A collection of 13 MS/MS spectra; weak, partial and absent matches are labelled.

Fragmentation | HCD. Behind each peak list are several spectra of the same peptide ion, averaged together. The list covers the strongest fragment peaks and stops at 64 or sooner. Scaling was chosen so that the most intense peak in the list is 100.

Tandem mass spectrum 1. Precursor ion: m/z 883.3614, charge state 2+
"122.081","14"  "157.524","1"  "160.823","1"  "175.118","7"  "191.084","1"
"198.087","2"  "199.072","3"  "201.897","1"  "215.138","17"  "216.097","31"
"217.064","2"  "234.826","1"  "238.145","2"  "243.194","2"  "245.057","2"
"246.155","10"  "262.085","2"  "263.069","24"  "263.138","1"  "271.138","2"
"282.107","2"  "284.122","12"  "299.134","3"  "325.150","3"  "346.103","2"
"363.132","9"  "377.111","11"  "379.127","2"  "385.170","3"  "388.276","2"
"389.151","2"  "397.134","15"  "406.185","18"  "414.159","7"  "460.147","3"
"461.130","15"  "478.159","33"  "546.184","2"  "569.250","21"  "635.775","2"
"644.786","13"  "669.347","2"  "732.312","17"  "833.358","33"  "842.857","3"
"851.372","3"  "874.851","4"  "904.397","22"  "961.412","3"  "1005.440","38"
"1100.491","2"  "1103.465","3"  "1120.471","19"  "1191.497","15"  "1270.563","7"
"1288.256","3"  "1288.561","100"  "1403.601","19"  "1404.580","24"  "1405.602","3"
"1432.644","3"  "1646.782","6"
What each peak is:
ion	m/z
y1	175.118
b2-H2O	198.087
b2-NH3	199.072
b2	216.097
y2	246.155
internal NM[Oxidation]	262.085
internal M[Oxidation]D	263.069
internal DPA	284.122
b3-CH4SO	299.134
b3-NH3	346.103
b3	363.132
internal NM[Oxidation]D	377.111
internal PADT	385.170
y3	406.185
b4-CH4SO	414.159
b4-H2O	460.147
b4-NH3	461.130
b4	478.159
y4	569.250
y11-H2O²⁺	635.775
y11²⁺	644.786
y5	732.312
y6	833.358
precursor-CH4SO²⁺	851.372
precursor-NH3²⁺	874.851
y7	904.397
y8	1005.440
y9	1120.471
y10	1191.497
y11	1288.561
Suggested sequence: TNM[Oxidation]DPADTATYYC[Carbamidomethyl]AR (very high)
Order not fixed by the main ion series: T1-N2

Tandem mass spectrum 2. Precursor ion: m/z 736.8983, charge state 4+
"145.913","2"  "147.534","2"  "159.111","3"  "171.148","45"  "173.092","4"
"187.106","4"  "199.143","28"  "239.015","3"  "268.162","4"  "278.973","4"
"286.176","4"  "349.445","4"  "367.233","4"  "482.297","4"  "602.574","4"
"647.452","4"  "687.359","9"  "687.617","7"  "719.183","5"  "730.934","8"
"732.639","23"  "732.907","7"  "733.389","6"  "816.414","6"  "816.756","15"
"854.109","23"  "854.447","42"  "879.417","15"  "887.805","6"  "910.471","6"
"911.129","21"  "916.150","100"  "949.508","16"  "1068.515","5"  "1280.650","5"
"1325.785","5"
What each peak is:
ion	m/z
internal VS-CO	159.111
a2	171.148
internal VS	187.106
b2	199.143
b3-H2O	268.162
b3	286.176
b4-H2O	367.233
y23⁴⁺	687.359
y23⁴⁺ 13C	687.617
precursor-NH3⁴⁺	732.639
y20³⁺	816.414
y20³⁺ 13C	816.756
y21³⁺	854.109
y21³⁺ 13C	854.447
y23³⁺	916.150
y21²⁺	1280.650
Suggested sequence: VVSVLTVLHQDWLNGKEYKC[Carbamidomethyl]KVSNK (low)

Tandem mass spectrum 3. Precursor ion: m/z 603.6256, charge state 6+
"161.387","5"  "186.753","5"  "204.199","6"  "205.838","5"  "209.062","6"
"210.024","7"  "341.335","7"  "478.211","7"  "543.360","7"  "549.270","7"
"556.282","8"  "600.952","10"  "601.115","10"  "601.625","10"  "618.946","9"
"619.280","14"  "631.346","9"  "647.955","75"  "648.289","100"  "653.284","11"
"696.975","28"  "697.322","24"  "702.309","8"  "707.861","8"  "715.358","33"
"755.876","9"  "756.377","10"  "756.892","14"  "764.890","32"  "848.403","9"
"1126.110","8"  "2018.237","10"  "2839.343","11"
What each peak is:
ion	m/z
y9²⁺	556.282
y15³⁺	618.946
y15³⁺ 13C	619.280
y16³⁺	647.955
y16³⁺ 13C	648.289
y17³⁺	696.975
b12²⁺	715.358
b13-NH3²⁺	756.377
b13²⁺	764.890
Suggested sequence: LTVDK[Oxidation]SRWQQGNVFSC[Carbamidomethyl]SVMHEALHNHYTQK (low)

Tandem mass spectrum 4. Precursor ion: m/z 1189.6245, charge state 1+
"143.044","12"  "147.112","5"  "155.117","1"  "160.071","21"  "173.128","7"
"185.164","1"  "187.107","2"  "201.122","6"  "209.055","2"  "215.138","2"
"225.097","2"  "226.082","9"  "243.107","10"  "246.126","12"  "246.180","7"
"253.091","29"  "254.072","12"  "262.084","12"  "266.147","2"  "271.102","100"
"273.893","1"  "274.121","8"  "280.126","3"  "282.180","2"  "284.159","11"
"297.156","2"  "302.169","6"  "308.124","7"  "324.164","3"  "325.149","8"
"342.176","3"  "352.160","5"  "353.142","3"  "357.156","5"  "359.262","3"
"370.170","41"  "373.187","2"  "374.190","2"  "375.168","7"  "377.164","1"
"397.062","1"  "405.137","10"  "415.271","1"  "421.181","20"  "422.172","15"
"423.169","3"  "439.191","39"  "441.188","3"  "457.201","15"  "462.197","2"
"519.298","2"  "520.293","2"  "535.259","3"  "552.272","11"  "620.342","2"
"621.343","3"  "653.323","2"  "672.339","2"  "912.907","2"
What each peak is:
ion	m/z
y1	147.112
a2	243.107
y2	246.180
b2	271.102
internal SLT-H2O	284.159
internal SLT	302.169
a3	342.176
internal LTC[Carbamidomethyl]-H2O	357.156
y3	359.262
b3	370.170
internal C[Carbamidomethyl]LV	373.187
internal LTC[Carbamidomethyl]	375.168
b4	457.201
internal SLTC[Carbamidomethyl]	462.197
y4	519.298
b5-H2O	552.272
y5	620.342
b6-H2O	653.323
Suggested sequence: N[Formyl]QVSLTC[Carbamidomethyl]LVK (very high)
Order not fixed by the main ion series: N1-Q2

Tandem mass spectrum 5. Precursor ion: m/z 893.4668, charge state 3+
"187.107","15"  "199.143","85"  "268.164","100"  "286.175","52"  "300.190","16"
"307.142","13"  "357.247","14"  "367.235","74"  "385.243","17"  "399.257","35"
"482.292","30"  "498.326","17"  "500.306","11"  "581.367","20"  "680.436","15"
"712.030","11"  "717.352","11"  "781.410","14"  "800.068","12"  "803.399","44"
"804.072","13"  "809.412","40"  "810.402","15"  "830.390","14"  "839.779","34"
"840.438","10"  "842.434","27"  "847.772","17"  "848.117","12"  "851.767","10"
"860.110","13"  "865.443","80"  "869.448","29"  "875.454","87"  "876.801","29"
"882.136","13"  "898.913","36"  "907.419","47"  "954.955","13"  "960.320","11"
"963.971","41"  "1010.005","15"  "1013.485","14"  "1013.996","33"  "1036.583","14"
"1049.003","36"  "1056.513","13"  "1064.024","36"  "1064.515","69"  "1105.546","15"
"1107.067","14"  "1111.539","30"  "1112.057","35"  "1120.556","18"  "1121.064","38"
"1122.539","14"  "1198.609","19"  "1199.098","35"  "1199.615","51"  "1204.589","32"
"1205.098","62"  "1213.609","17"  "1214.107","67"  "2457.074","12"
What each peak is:
ion	m/z
b2	199.143
b3-H2O	268.164
b3	286.175
internal SVL	300.190
y2	307.142
a4	357.247
b4-H2O	367.235
b4	385.243
internal VSVL	399.257
b5	498.326
b6-H2O	581.367
b7-H2O	680.436
Suggested sequence: VVSVLTVLHQDWLNGKEYK[Hex]C[Carbamidomethyl]K (moderate); alternatively VVSVLTVLHQDWLNGK[Hex]EYKC[Carbamidomethyl]K (very low)

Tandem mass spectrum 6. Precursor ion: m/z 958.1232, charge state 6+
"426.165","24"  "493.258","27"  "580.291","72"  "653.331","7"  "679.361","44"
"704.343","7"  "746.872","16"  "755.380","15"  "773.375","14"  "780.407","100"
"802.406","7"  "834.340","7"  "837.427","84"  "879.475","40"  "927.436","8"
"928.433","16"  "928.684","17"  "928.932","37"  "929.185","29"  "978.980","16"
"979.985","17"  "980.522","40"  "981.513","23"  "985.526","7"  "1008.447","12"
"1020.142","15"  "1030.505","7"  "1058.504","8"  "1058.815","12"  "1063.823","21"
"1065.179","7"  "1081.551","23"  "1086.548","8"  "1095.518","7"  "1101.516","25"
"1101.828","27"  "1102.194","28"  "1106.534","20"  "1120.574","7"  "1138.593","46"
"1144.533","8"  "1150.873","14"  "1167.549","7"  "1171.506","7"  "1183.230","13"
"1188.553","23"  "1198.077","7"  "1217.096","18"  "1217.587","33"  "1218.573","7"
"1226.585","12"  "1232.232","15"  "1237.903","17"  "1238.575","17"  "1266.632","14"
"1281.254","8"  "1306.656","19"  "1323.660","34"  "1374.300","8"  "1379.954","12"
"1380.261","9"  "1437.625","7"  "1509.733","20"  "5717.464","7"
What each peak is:
ion	m/z
internal YFD	426.165
y5	493.258
y6	580.291
y14-H2O²⁺	653.331
y7	679.361
y15²⁺	755.380
b7	773.375
y8	780.407
b15²⁺	837.427
y9	879.475
b18²⁺	978.980
y10	980.522
y10 13C	981.513
b9	985.526
b27³⁺	1020.142
b28³⁺	1063.823
b29³⁺	1101.516
b21-H2O²⁺	1106.534
y12-H2O	1120.574
y12	1138.593
b31³⁺	1188.553
y14	1323.660
Suggested sequence: DTSKNQVVLKVTNMDPADTATYYC[Carbamidomethyl]ARDMIFNFYFDVWGQGTTVTVSSASTK (high)
Order not fixed by the main ion series: D1-V7, V8-L9, K10-D15, P16-D18, T19-D27, F30-N31, F32-V36, G38-Q39, G40-T41, S47-K51

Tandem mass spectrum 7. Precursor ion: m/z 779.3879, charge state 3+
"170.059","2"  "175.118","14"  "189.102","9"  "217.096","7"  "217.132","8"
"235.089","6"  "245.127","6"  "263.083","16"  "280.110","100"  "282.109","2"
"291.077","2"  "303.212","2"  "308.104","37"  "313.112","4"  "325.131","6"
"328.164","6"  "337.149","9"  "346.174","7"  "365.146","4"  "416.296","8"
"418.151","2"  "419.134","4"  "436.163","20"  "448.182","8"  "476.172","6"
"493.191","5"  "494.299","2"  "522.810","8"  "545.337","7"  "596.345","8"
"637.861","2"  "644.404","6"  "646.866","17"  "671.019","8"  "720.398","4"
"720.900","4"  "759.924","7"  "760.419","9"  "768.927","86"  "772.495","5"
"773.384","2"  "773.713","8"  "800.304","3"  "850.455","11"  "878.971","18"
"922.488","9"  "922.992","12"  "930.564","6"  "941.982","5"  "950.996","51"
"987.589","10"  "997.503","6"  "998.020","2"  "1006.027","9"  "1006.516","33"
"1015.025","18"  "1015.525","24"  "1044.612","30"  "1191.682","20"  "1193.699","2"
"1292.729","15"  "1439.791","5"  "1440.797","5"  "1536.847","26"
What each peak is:
ion	m/z
y1	175.118
internal PF-CO	217.132
internal PF	245.127
a2	280.110
y2	303.212
b2	308.104
internal PFT-H2O	328.164
internal PFT	346.174
internal GSGY	365.146
y3	416.296
b3-H2O	418.151
b3-NH3	419.134
b3	436.163
b4	493.191
y9²⁺	494.299
y10²⁺	522.810
y4	545.337
y11²⁺	596.345
y12-H2O²⁺	637.861
y5	644.404
y12²⁺	646.866
y13²⁺	720.398
y13²⁺ 13C	720.900
y14-H2O²⁺	759.924
y14-NH3²⁺	760.419
y14²⁺	768.927
y6	772.495
precursor-H2O³⁺	773.384
precursor-NH3³⁺	773.713
b7	800.304
y15²⁺	850.455
y16²⁺	878.971
y17²⁺	922.488
y17²⁺ 13C	922.992
y8	930.564
y18-H2O²⁺	941.982
y18²⁺	950.996
y9	987.589
y19-H2O²⁺	1006.027
y19-NH3²⁺	1006.516
y19²⁺	1015.025
y19²⁺ 13C	1015.525
y10	1044.612
y11	1191.682
y12	1292.729
y13	1439.791
y13 13C	1440.797
y14	1536.847
Suggested sequence: C[Carbamidomethyl]FQGSGYPFTFGGGTKVEIKR (very high)
Order not fixed by the main ion series: C1-F2, G14-T15

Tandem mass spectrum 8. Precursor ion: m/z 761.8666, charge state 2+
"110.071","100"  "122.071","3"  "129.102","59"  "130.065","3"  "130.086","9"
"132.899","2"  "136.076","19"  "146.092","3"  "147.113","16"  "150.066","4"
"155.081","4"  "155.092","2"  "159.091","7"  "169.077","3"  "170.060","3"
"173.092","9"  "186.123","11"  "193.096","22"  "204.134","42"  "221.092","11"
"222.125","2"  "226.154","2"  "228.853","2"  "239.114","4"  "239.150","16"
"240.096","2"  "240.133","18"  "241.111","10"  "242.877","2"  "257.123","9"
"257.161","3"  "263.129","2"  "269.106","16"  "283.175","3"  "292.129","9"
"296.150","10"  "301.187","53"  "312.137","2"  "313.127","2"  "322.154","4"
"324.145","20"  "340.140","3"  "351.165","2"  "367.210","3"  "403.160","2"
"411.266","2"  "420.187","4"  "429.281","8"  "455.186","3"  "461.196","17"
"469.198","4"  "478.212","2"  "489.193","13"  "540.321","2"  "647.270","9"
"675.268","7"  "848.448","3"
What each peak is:
ion	m/z
imm. H	110.071
y1-H2O	129.102
y1-NH3	130.086
imm. Y	136.076
y1	147.113
internal PG	155.081
imm. W	159.091
y2-H2O	186.123
a2	193.096
y2	204.134
b2	221.092
internal KP	226.154
internal MH-CO	241.111
internal QQ	257.123
internal QK	257.161
internal MH	269.106
y3-H2O	283.175
internal YQ	292.129
internal HW-CO	296.150
y3	301.187
internal HW	324.145
y4-H2O	411.266
internal YQQ	420.187
y4	429.281
internal MHW	455.186
a4	461.196
internal WYQ	478.212
b4	489.193
a5	647.270
b5	675.268
Suggested sequence: GYMHWYQQKPGK (very high)
Order not fixed by the main ion series: G1-Y2, M3-H4, Y6-Q8

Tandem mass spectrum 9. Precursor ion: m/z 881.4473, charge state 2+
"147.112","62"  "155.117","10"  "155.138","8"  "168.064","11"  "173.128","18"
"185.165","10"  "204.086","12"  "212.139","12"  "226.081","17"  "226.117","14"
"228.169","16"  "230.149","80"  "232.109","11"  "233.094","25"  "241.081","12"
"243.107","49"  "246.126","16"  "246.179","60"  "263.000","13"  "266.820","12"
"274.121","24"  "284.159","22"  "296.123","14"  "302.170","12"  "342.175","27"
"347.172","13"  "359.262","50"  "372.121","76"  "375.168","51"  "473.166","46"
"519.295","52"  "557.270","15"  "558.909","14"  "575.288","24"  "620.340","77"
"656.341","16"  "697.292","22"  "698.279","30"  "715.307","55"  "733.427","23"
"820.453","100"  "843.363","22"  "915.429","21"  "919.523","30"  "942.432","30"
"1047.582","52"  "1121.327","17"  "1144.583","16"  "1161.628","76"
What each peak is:
ion	m/z
y1	147.112
internal TK-H2O	212.139
y2-H2O	228.169
internal TK	230.149
internal MT	233.094
b2	241.081
internal NQ	243.107
internal C[Carbamidomethyl]L-CO	246.126
y2	246.179
internal C[Carbamidomethyl]L	274.121
internal SLT-H2O	284.159
internal SLT	302.170
internal NQV	342.175
y3	359.262
b3	372.121
internal LTC[Carbamidomethyl]	375.168
b4	473.166
y4	519.295
y5	620.340
b6-H2O	697.292
b6-NH3	698.279
b6	715.307
y6	733.427
y7	820.453
b7	843.363
y8	919.523
b8	942.432
y9	1047.582
y10-NH3	1144.583
y10	1161.628
Suggested sequence: E[Glu->pyro-Glu]EMTKNQVSLTC[Carbamidomethyl]LVK (very high)
Order not fixed by the main ion series: E1-E2

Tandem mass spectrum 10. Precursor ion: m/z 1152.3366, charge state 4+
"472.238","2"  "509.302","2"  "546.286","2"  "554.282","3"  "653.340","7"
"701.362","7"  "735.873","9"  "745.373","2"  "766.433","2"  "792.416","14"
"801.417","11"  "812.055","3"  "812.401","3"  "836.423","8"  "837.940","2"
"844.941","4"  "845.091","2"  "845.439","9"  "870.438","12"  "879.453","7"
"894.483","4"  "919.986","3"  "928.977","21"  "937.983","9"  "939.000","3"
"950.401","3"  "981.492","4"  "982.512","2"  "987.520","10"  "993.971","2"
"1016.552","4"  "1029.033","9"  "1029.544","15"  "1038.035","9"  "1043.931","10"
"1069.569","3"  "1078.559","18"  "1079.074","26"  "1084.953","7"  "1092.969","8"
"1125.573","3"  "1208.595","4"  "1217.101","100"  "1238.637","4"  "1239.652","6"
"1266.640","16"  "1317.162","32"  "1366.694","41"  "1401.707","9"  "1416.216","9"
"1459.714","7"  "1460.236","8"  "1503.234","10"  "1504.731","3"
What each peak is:
ion	m/z
internal PSSSL	472.238
internal PAVLQ	509.302
y5	546.286
b5	554.282
b6	653.340
b13²⁺	701.362
b14-H2O²⁺	735.873
b7	766.433
b15-H2O²⁺	792.416
b15²⁺	801.417
b16-NH3²⁺	836.423
b16²⁺	844.941
b17-H2O²⁺	879.453
b8	894.483
b18-H2O²⁺	928.977
b18²⁺	937.983
b9	981.492
b19²⁺	987.520
b20-H2O²⁺	1029.033
b20-NH3²⁺	1029.544
b20²⁺	1038.035
b21-H2O²⁺	1078.559
b21-NH3²⁺	1079.074
b11	1125.573
y22-NH3²⁺	1208.595
y22²⁺	1217.101
b12	1238.637
b12 13C	1239.652
b25²⁺	1266.640
y24²⁺	1317.162
y25²⁺	1366.694
b13	1401.707
y26²⁺	1416.216
y27²⁺	1459.714
y27²⁺ 13C	1460.236
y28²⁺	1503.234
Suggested sequence: HTFPAVLQSSGLYSLSSVVTVPSSSLGTQTYIC[Carbamidomethyl]NVNHKPSNTK (high)
Order not fixed by the main ion series: H1-A5, S10-G11, S14-L15, P22-S25, L26-K38, P39-K43

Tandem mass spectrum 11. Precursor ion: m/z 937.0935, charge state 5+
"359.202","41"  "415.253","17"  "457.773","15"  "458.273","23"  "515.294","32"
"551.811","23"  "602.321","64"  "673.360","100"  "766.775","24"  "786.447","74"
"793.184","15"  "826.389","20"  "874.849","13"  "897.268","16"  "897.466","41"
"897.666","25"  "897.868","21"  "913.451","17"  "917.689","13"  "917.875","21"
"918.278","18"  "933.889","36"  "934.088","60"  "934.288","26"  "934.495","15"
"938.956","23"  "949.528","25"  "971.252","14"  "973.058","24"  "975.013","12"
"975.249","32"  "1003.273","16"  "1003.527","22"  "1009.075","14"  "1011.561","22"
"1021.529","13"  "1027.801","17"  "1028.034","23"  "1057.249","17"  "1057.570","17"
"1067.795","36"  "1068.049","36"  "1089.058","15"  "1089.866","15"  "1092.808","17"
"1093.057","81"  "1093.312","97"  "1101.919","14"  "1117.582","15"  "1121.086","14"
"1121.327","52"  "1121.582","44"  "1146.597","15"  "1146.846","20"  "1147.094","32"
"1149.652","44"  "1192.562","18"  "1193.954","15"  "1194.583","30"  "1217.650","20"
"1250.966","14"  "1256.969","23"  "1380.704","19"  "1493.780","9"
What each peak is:
ion	m/z
y3	359.202
b4	415.253
y9²⁺	457.773
y4	458.273
y5	515.294
y11²⁺	551.811
y6	602.321
y7	673.360
y22³⁺	766.775
y8	786.447
y18²⁺	973.058
y22²⁺	1149.652
b20²⁺	1192.562
b31³⁺	1193.954
y12	1217.650
y13	1380.704
y14	1493.780
Suggested sequence: VTITC[Carbamidomethyl]SASSRVGYMHWYQQKPGKAPKLLIYDTSKLASGVPSR (high)
Order not fixed by the main ion series: V1-T4, C5-K20, P21-A24, P25-L28, T32-S33, P40-R42

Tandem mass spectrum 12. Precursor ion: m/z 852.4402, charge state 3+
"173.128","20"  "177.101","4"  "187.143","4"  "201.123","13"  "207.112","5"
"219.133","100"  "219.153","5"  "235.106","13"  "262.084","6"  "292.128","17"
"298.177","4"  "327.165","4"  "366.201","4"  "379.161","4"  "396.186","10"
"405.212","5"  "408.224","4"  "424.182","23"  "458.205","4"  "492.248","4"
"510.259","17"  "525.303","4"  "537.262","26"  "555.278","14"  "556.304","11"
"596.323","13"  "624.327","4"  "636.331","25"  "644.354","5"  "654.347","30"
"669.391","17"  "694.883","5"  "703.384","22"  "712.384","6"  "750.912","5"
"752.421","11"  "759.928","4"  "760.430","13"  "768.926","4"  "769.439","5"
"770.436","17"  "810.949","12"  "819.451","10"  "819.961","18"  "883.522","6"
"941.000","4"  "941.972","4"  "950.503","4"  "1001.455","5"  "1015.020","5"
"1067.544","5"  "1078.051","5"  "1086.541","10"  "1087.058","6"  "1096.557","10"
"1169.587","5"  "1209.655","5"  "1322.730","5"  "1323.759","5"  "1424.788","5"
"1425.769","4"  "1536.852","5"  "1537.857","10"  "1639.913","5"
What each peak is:
ion	m/z
y2-H2O	201.123
internal FS-CO	207.112
y2	219.133
internal FS	235.106
internal TC[Carbamidomethyl]	262.084
internal FSG	292.128
internal PTQ	327.165
y3	366.201
internal SGFS	379.161
y4-H2O	405.212
b5-H2O	424.182
y5-H2O	492.248
y5	510.259
b6-H2O	537.262
b6	555.278
b12-H2O²⁺	596.323
b7-H2O	636.331
b7	654.347
b14-H2O²⁺	703.384
b14²⁺	712.384
b15-H2O²⁺	759.928
b15-NH3²⁺	760.430
b15²⁺	768.926
b15²⁺ 13C	769.439
b16-NH3²⁺	810.949
b16²⁺	819.451
b16²⁺ 13C	819.961
b18-H2O²⁺	941.000
y9-H2O	1001.455
b19-NH3²⁺	1015.020
b21-H2O²⁺	1086.541
b21-NH3²⁺	1087.058
b12	1209.655
b13	1322.730
b15	1536.852
b15 13C	1537.857
Suggested sequence: ESGPALVKPTQTLTLTC[Carbamidomethyl]TFSGFSL (high)
Order not fixed by the main ion series: E1-L6, K8-T12, C17-F19, S20-G21, S23-L24

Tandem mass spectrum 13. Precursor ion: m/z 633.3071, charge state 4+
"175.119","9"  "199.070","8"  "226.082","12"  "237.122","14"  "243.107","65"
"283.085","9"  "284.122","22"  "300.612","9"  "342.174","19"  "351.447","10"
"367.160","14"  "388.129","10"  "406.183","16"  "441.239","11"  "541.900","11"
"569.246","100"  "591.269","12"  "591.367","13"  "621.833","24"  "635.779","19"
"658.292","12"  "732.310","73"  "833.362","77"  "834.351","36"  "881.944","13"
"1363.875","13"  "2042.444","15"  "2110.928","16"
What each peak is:
ion	m/z
y1	175.119
b2-NH3	226.082
b2	243.107
internal DPA	284.122
b3	342.174
y3	406.183
b4	441.239
y4	569.246
b11²⁺	621.833
y11-H2O²⁺	635.779
y5	732.310
y6	833.362
Suggested sequence: NQVVLKVTNMDPADTATYYC[Carbamidomethyl]AR (high)
Order not fixed by the main ion series: N1-Q2, L5-D11, P12-A16, C20-A21